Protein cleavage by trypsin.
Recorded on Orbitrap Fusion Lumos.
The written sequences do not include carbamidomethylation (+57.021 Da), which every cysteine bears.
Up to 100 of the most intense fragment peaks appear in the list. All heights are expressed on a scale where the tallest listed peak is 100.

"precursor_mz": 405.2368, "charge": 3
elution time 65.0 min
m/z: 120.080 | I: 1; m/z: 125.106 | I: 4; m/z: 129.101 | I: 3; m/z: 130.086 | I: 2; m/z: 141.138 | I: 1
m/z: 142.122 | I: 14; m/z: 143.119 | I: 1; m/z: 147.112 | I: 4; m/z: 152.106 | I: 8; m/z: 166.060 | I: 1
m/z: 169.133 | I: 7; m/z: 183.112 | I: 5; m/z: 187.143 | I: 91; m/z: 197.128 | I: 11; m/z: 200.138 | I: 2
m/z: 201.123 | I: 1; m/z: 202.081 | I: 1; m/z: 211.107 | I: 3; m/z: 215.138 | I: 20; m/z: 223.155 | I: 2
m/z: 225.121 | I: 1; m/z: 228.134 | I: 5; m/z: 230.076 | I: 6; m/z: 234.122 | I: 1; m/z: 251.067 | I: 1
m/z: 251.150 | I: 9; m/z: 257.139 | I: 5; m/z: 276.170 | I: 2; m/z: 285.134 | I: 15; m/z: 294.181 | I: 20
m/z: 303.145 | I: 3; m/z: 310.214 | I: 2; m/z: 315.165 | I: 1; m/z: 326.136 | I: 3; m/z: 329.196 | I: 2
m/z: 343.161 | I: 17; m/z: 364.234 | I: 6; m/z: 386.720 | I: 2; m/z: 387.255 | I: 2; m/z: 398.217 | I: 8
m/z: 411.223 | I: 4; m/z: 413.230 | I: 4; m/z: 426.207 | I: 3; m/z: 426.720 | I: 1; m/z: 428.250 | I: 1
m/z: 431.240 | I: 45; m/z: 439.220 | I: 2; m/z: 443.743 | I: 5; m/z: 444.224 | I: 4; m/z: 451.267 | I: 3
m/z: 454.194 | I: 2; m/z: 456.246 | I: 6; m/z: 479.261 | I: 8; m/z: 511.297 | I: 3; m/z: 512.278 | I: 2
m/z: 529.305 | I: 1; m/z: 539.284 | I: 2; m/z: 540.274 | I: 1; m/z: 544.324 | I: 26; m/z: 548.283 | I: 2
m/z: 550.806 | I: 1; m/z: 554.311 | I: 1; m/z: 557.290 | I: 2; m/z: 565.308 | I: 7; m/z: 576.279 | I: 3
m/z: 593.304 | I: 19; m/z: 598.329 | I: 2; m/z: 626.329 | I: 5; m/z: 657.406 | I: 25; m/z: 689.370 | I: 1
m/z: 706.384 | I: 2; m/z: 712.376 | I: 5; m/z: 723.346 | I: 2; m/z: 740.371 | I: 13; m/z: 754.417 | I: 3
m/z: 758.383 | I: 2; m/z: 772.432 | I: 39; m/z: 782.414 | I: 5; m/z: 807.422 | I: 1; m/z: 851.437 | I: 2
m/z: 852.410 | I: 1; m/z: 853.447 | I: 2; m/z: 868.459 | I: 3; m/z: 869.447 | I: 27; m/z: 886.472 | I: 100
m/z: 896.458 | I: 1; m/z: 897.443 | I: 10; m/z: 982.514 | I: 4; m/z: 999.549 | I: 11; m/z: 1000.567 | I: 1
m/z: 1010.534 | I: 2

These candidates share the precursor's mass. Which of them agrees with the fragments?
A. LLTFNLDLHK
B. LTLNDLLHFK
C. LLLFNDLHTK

Answer: B
b and y ions matched to peaks: 5 for A, 13 for B and 2 for C.

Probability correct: 99%
Fragment ions: 120.080 -> imm(F) | 129.101 -> y1-H2O | 130.086 -> y1-NH3 | 147.112 -> y1 | 187.143 -> a2 | 197.128 -> b2-H2O | 200.138 -> internal LN-CO | 202.081 -> internal ND-CO | 215.138 -> b2 | 223.155 -> internal LH-CO | 228.134 -> internal LN | 230.076 -> internal ND | 251.150 -> internal LH | 257.139 -> internal HF-CO | 276.170 -> y2-H2O | 285.134 -> internal HF | 294.181 -> y2 | 310.214 -> b3-H2O | 343.161 -> internal LND | 364.234 -> internal LLH | 386.720 -> y6(2+) | 398.217 -> internal LHF | 413.230 -> y3-H2O | 431.240 -> y3 | 443.743 -> y7(2+) | 456.246 -> internal LNDL | 479.261 -> internal DLLH | 511.297 -> internal LLHF | 539.284 -> b5-H2O | 544.324 -> y4 | 550.806 -> y9(2+) | 557.290 -> b5 | 657.406 -> y5 | 754.417 -> y6-H2O | 772.432 -> y6 | 868.459 -> y7-H2O | 869.447 -> y7-NH3 | 886.472 -> y7 | 999.549 -> y8